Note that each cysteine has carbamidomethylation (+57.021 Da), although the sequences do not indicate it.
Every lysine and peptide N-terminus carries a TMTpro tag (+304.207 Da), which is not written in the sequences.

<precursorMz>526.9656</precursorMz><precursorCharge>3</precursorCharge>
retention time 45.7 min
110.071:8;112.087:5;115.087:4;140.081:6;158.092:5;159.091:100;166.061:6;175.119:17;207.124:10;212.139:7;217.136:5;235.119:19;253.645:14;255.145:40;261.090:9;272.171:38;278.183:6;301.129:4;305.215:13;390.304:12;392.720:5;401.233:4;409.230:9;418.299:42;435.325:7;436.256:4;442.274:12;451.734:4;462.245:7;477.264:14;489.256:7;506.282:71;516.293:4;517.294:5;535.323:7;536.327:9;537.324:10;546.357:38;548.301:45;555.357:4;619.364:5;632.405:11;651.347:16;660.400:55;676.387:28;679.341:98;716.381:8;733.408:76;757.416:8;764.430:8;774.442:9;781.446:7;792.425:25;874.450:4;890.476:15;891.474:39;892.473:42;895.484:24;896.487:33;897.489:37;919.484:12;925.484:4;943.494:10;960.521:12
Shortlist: {"LQNWGGLPHPR": "99%"}
PTMs: only the fixed ones; Chemical formula: C66[13C]7H112N20[15N]2O17; Calculated mass: 1577.8751 Da; Error: -0.1 ppm; Matched intensity: 55%; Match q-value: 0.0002; Source protein: Probable RNA/DNA demethylase ALKBH6 (ALKBH6, Q3KRA9); Species: Homo sapiens; Neutral mass: 1577.875 Da; Stretches of unproven order: none
Matched peaks: 110.07 imm. H; 112.09 imm. R-NH3; 158.09 y1-NH3+; 159.09 imm. W; 175.12 y1+; 207.12 int PH-CO; 235.12 int PH; 253.65 y4++; 255.15 y2-NH3+; 272.17 y2+; 301.13 int NW; 305.22 tag ion; 390.30 a1+; 409.23 y3+; 418.30 b1+; 451.73 y8-NH3++; 489.26 y4-NH3+; 506.28 y4+; 546.36 b2+; 619.36 y5+; 632.41 a3+; 660.40 b3+; 676.39 y6+; 716.38 y7-NH3+; 733.41 y7+; 919.48 y8+; 943.49 b6-NH3+; 960.52 b6+

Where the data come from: Sample from Homo sapiens. Experimental condition: material: cells. Protease: trypsin. Fragmentation technique: HCD.